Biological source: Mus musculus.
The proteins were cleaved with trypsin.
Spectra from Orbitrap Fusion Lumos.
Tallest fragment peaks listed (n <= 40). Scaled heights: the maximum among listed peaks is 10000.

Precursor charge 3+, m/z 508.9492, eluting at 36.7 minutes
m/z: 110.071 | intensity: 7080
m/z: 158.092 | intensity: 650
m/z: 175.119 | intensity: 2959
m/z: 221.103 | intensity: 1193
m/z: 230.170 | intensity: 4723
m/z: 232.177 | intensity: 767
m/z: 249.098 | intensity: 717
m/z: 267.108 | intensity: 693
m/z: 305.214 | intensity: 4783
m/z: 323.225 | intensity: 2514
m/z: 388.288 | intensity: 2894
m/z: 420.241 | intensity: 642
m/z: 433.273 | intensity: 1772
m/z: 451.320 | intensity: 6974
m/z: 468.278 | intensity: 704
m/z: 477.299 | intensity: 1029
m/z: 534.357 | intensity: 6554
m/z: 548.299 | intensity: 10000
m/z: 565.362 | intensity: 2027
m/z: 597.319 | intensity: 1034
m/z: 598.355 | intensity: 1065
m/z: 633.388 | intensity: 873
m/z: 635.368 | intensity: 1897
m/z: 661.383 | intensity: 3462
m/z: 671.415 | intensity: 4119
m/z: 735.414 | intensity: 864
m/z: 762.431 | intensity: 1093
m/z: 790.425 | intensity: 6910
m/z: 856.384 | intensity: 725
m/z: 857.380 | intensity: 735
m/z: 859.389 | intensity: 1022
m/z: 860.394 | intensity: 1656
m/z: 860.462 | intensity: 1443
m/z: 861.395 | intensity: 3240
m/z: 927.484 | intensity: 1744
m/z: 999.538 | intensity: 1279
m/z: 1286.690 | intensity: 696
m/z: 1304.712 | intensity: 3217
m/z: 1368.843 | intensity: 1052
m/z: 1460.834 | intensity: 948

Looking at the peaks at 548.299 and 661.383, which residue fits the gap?
The gap is 113.084, which matches leucine or isoleucine (L/I), residue mass 113.084.

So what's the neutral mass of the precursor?
1523.826 Da, found by subtracting 1.00728 from the m/z and multiplying the difference by 3.

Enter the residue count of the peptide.
It has 7 residues.

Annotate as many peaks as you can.
y1 +K(tmtpro) at 451.320, y2 +M(ox) at 598.355, y3 +H at 735.414, b1 +(tmtpro)-Q at 433.273, b2 +D at 548.299, b3 +I at 661.383, b4 +E at 790.425, b5 +H at 927.484, y2-CH4SO at 534.357, y3-CH4SO at 671.415, a3 at 633.388, a4 at 762.431, internal EH-H2O at 249.098, internal EH at 267.108, immonium H at 110.071, cleaved tag at 305.214

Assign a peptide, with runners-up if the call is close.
{"(tmtpro)-QDIEHM(ox)K(tmtpro)": "99%"}

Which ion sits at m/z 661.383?
The signal at m/z 661.383 is annotated b3: the first 3 residues (QDI), charge 1+.

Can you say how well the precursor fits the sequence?
We calculate m/z 508.9494, so the error is -0.4 ppm.